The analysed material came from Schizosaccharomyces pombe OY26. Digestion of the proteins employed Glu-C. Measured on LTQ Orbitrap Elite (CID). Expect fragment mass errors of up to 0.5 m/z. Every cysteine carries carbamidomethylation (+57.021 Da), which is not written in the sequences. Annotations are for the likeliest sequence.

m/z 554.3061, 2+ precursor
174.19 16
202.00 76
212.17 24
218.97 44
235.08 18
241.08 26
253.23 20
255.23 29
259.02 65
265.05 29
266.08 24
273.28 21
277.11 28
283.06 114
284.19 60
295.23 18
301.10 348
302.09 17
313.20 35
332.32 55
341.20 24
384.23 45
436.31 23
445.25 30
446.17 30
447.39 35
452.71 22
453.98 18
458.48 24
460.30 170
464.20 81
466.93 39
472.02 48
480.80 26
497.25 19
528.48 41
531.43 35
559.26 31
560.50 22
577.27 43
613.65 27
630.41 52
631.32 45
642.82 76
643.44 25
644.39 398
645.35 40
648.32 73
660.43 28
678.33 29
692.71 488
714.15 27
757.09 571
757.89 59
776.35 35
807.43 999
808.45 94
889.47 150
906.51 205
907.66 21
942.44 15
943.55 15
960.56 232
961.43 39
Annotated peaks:
y4 460.30
y5 +A 531.43
y6 +L 644.39
y7 +Y 807.43
y8 +V 906.51
b3 +NSV 301.10
b4 +Y 464.20
b5 +L 577.27
b6 +A 648.32
b7 +K 776.35
b8 +L 889.47
b9 +A 960.56
b3-H2O 283.06
b5-H2O 559.26
b9-NH3 943.55
y6 13C 645.35
y7 13C 808.45
y8 13C 907.66
b9 13C 961.43
Peptide: NSVYLAKLAE
Match confidence: 99%
Modifications: none
Formula: C50H82N12O16
Mass error: +0.4 ppm
Explained intensity: 56%
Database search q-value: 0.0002
From protein: Checkpoint signal transducer rad25 (rad25, P42657)
Location: 7-16
Order not shown by the fragments: N1-S2